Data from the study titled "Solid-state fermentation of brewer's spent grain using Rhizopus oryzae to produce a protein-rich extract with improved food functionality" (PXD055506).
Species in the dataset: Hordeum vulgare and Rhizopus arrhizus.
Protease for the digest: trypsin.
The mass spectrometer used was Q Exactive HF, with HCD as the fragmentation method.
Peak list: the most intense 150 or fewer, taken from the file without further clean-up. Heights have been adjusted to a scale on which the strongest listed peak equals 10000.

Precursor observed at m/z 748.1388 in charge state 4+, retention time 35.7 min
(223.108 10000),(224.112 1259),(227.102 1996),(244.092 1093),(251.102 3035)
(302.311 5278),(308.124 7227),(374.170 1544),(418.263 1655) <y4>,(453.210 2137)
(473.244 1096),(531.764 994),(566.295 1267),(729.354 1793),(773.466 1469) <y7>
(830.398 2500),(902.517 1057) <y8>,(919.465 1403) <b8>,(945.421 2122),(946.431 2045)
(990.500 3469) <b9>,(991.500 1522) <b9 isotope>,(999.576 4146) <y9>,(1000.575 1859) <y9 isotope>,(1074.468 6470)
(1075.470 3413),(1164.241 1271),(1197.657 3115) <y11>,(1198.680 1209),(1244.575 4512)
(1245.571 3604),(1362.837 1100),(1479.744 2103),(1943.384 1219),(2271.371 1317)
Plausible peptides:
  SQRPIHAEAPEFVDQSPTPEILETGIK (90%)
Modified residues: none
Elemental formula: C132H209N35O44
Calculated mass: 2988.5193 Da
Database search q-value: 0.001